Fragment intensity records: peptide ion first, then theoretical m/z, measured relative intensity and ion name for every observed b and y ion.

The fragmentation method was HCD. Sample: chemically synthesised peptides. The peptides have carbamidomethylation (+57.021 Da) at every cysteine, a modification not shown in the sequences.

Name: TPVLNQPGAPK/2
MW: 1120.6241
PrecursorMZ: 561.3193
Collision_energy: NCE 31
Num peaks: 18
147.113 13 y1
199.108 32 b2
244.166 62 y2
298.176 43 b3
315.203 7 y3
356.193 4 y7^2
372.224 3 y4
411.260 15 b4
462.269 6 y9^2
469.277 60 y5
510.795 100 y10^2
525.303 5 b5
711.378 59 y7
807.436 5 b8
824.462 88 y8
878.473 10 b9
923.531 52 y9
1020.584 6 y10

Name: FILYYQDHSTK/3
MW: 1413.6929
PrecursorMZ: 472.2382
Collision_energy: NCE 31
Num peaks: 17
147.113 8 y1
236.629 1 y4^2
248.160 5 y2
261.160 31 b2
335.193 12 y3
358.172 2 y6^2
374.244 3 b3
439.704 39 y7^2
472.251 28 y4
521.235 50 y8^2
577.777 37 y9^2
587.278 26 y5
634.320 4 y10^2
715.337 37 y6
878.400 100 y7
1041.464 32 y8
1154.548 2 y9

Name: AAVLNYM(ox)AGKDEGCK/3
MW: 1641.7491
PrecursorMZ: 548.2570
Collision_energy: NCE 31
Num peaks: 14
143.081 27 b2
147.113 45 y1
242.150 34 b3
307.143 7 y2
364.165 13 y3
493.208 14 y4
518.268 7 b10^2
587.747 30 y10^2
644.768 76 y11^2
701.310 100 y12^2
750.845 43 y13^2
786.363 10 y14^2
793.351 12 y7
864.388 15 y8

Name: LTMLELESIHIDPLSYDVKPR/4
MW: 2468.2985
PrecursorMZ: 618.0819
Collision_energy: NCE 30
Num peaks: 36
175.119 6 y1
215.139 89 b2
250.171 22 y4^2
272.172 15 y2
307.685 5 y5^2
346.180 25 b3
389.216 20 y6^2
400.267 15 y3
432.732 20 y7^2
480.593 15 y12^3
499.335 31 y4
537.801 41 y9^2
584.308 10 b10^2
588.306 5 b5
590.312 20 y15^3
595.314 13 y10^2
614.362 28 y5
628.007 52 y16^3
651.856 15 y11^2
671.021 63 y17^3
708.716 100 y18^3
720.386 50 y12^2
752.396 74 y19^3
776.928 14 y13^2
777.425 29 y6
786.079 7 y20^3
820.444 37 y14^2
864.457 38 y7
884.965 33 y15^2
941.507 72 y16^2
977.541 7 y8
1006.028 92 y17^2
1062.570 25 y18^2
1074.594 27 y9
1189.621 18 y10
1302.705 7 y11

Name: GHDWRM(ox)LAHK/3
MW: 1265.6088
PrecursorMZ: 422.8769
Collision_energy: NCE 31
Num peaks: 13
147.113 50 y1
195.088 100 b2
284.172 12 y2
310.115 53 b3
326.651 4 b5^2
386.218 10 y6^2
400.169 5 b6^2
456.711 14 b7^2
479.258 32 y7^2
492.229 9 b8^2
536.771 25 y8^2
615.328 4 y5
983.452 14 b8

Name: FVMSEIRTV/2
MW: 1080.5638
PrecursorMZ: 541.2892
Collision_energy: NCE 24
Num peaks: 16
118.086 2 y1
247.144 44 b2
375.235 5 y3
378.185 5 b3
418.221 12 y7^2
432.226 1 b7^2
465.217 2 b4
467.755 1 y8^2
482.750 1 b8^2
488.319 9 y4
594.259 2 b5
617.362 9 y5
704.394 36 y6
835.434 100 y7
863.444 3 b7
934.503 5 y8

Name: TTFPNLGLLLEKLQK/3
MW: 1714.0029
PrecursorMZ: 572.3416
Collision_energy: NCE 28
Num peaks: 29
147.113 3 y1
203.103 26 b2
258.679 1 y4^2
275.171 3 y2
323.200 1 y5^2
350.171 1 b3
379.742 2 y6^2
388.255 3 y3
436.284 2 y7^2
492.826 1 y8^2
516.350 4 y4
521.337 2 y9^2
561.267 1 b5
577.879 2 y10^2
634.900 8 y11^2
645.393 6 y5
683.427 100 y12^2
731.372 1 b7
756.961 70 y13^2
758.477 9 y6
807.485 5 y14^2
844.456 1 b8
871.561 6 y7
957.540 1 b9
984.645 2 y8
1041.667 6 y9
1154.751 2 y10
1268.794 1 y11
1365.846 1 y12

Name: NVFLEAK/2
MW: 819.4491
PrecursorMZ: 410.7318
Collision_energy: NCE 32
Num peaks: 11
147.113 26 y1
214.119 24 b2
218.150 84 y2
304.176 4 y5^2
347.193 37 y3
353.710 1 y6^2
361.187 4 b3
460.277 57 y4
474.271 1 b4
607.345 100 y5
706.413 6 y6

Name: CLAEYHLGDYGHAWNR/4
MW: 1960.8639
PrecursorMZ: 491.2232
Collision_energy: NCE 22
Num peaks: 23
274.122 7 b2
342.172 3 y5^2
345.159 1 b3
387.666 3 b6^2
442.543 3 y11^3
444.208 1 b7^2
452.215 11 y7^2
472.872 6 b12^3
474.202 2 b4
475.241 4 y3
496.551 4 b13^3
496.897 16 y12^3
509.728 1 y8^2
530.232 3 b9^2
538.239 13 y9^2
539.911 9 y13^3
546.278 6 y4
563.590 100 y14^3
594.781 11 y10^2
601.285 15 y15^3
663.310 2 y11^2
744.842 1 y12^2
774.324 1 b6

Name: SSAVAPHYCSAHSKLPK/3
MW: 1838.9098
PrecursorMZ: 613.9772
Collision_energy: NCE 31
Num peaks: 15
147.113 12 y1
175.071 26 b2
244.166 52 y2
246.108 28 b3
345.177 14 b4
572.377 7 y5
595.803 8 y10^2
664.332 41 y11^2
712.859 100 y12^2
742.341 8 b14^2
748.377 62 y13^2
797.912 30 y14^2
833.430 35 y15^2
876.946 11 y16^2
1190.599 10 y10

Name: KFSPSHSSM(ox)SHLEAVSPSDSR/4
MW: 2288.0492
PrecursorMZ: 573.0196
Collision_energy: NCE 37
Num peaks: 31
175.119 9 y1
262.151 100 y2
276.171 3 b2
281.135 29 y5^2
324.651 3 y6^2
342.677 3 b6^2
363.203 5 b3
377.178 8 y3
386.193 2 b7^2
410.517 9 b11^3
448.212 2 b12^3
464.210 33 y4
491.226 18 b13^3
503.227 2 b9^2
514.905 7 b14^3
547.287 2 b5
561.263 77 y5
615.272 18 b11^2
642.813 2 y12^2
648.295 69 y6
671.814 2 b12^2
736.335 15 b13^2
747.363 23 y7
759.846 2 y14^2
771.854 11 b14^2
803.362 6 y15^2
818.400 31 y8
871.892 2 y16^2
947.443 29 y9
1060.527 10 y10
1092.478 2 b10

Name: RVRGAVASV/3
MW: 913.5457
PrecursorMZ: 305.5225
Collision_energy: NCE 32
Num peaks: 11
118.086 87 y1
205.118 26 y2
206.643 22 b3^2
235.153 42 b4^2
270.672 92 b5^2
320.206 100 b6^2
355.725 68 b7^2
399.241 18 b8^2
540.336 22 b5
639.405 39 b6
710.442 18 b7

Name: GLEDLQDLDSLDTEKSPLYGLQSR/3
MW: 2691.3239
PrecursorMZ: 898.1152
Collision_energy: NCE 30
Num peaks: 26
171.113 82 b2
175.119 32 y1
262.151 10 y2
300.155 17 b3
390.210 12 y3
415.182 49 b4
528.266 15 b5
560.315 32 y5
689.870 15 y12^2
723.378 34 y6
747.383 19 y13^2
847.441 37 y15^2
884.436 16 b8
904.955 46 y16^2
933.515 100 y8
961.497 61 y17^2
1019.010 78 y18^2
1020.547 83 y9
1083.040 49 y19^2
1139.582 40 y20^2
1148.642 29 y10
1197.095 26 y21^2
1261.616 22 y22^2
1277.685 16 y11
1378.733 29 y12
1493.759 27 y13

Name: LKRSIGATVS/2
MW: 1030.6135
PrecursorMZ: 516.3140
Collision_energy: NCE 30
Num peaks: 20
106.050 5 y1
205.118 22 y2
242.186 1 b2
306.166 3 y3
328.216 1 b6^2
363.735 12 b7^2
377.203 1 y4
414.259 88 b8^2
434.225 1 y5
459.772 2 y9^2
463.793 100 b9^2
485.319 2 b4
598.404 8 b5
634.341 1 y7
655.425 5 b6
726.462 26 b7
790.442 5 y8
827.510 37 b8
918.537 1 y9
926.578 5 b9